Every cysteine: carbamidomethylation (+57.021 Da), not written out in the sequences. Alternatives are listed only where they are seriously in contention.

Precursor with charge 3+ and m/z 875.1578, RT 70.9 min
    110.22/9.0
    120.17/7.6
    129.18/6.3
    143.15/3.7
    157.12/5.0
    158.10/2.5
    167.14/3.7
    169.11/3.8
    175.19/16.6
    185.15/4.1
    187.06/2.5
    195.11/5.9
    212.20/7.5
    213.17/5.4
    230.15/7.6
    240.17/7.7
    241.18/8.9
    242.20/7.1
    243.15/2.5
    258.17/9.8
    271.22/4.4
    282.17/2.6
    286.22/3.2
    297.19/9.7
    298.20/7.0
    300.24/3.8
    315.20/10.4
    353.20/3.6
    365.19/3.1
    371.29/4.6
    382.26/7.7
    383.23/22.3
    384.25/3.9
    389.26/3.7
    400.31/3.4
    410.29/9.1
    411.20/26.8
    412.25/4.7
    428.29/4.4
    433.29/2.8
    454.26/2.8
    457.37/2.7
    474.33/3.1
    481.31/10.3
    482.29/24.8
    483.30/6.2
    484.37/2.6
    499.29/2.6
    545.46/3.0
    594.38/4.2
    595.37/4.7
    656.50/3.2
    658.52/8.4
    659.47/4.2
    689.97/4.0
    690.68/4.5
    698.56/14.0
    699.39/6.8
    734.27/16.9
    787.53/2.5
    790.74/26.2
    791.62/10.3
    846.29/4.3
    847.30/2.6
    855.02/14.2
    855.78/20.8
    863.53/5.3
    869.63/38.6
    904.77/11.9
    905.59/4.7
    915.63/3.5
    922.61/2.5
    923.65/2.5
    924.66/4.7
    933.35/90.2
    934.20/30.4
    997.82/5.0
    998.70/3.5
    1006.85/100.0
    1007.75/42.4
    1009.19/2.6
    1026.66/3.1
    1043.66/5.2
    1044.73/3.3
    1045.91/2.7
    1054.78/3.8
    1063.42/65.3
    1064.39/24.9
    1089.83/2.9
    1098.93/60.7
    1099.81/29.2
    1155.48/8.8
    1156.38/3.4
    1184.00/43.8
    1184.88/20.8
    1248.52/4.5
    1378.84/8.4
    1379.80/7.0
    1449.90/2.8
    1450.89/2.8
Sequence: QEGLALFGVELAPVRQQELASVLR (near certain)
Formula: C117H195N33O35; Monoisotopic mass: 2622.4493 Da; Precursor error: +0.9 ppm; Share of listed intensity explained: 64%; Bonds covered: 16 of 23; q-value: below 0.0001; Organism: Mus musculus; Order not shown by the fragments: Q1-E2, V9-E10, P13-R15, S21-L23
Ions assigned: Imm-F 120.17 | y1-H2O 157.12 | y1 175.19 | a2 230.15 | b2-H2O 240.17 | b2-NH3 241.18 | b2 258.17 | y2-NH3 271.22 | b3-H2O 297.19 | b3 315.20 | b4-H2O 410.29 | b4-NH3 411.20 | b4-NH3 iso1 412.25 | b4 428.29 | y4-NH3 457.37 | y4 474.33 | b5-H2O 481.31 | b5-NH3 482.29 | b5-NH3 iso1 483.30 | b5 499.29 | y5 545.46 | b6-H2O 594.38 | b6-NH3 595.37 | y6 658.52 | y6 iso1 659.47 | y12(2+) 698.56 | y13(2+) 734.27 | y7 787.53 | y14(2+) 790.74 | y15(2+) or b16(2+) 855.02 | parent-H2O(3+) 869.63 | y16(2+) 904.77 | y17(2+) 933.35 | y18(2+) 1006.85 | y9 1043.66 | y19(2+) 1063.42 | y20(2+) 1098.93 | y21(2+) 1155.48 | y22(2+) 1184.00 | y12-NH3 1378.84 | y12-NH3 iso1 1379.80

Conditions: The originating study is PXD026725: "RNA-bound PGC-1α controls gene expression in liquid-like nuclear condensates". Taxon: Mus musculus. The study asks how the C-terminal domain of the transcriptional coactivator PGC-1α binds RNA and assembles protein complexes in muscle cells. Recombinant His-tagged PGC-1α CTD was used to pull down interacting proteins from C2C12 myotube nuclear extracts, with or without RNase treatment, against no-bait controls; TMT proteomics was also performed. Protein digestion was performed with trypsin. Fragment masses are of low resolution, good to about 0.5 m/z.